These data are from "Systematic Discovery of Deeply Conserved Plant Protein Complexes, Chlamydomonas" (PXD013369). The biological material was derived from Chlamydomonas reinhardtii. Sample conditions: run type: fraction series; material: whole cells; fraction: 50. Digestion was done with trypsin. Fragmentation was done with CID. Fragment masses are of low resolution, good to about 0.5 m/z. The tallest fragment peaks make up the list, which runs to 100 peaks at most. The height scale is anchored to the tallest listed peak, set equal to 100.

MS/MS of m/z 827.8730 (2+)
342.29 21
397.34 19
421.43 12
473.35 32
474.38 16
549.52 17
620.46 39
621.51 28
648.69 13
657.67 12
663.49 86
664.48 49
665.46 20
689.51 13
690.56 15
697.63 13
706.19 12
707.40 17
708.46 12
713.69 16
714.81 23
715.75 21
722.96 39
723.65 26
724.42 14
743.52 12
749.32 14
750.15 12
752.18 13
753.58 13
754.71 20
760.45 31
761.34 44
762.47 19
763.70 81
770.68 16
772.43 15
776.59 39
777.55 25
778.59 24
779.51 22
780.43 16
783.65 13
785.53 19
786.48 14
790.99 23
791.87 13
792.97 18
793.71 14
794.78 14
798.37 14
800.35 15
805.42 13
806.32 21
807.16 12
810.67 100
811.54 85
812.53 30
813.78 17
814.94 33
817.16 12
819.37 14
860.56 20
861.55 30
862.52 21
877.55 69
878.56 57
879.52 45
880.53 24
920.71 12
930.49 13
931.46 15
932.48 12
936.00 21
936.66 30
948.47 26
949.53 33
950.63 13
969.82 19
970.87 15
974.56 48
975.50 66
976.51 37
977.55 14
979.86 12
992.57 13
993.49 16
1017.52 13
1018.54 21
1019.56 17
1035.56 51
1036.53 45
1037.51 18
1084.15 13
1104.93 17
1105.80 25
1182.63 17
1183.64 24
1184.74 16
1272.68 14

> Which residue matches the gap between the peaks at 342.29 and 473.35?
The match is methionine (M): gap 131.06, residue mass 131.04.

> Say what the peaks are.
421.43 [y3], 549.52 [y4], 663.49 [y5], 776.59 [y6], 877.55 [y7], 948.47 [y8], 1035.56 [y9], 1182.63 [y10], 657.67 [y11++], 722.96 [y12++], 342.29 [b3], 473.35 [b4], 620.46 [b5], 707.40 [b6], 992.57 [b9], 689.51 [b6-H2O], 760.45 [b7-H2O], 861.55 [b8-H2O], 974.56 [b9-H2O], 664.48 [y5 isotope], 777.55 [y6 isotope]

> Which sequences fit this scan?
[Gln->pyro-Glu]-QVMMFSATLNQDMR
Probability: 99%
Other contenders: none

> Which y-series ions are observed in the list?
y3, y4, y5, y6, y7, y8, y9, y10, y11 and y12.

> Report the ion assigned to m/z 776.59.
Identity of m/z 776.59: y6 - the last 6 residues (LNQDMR), charge 1+.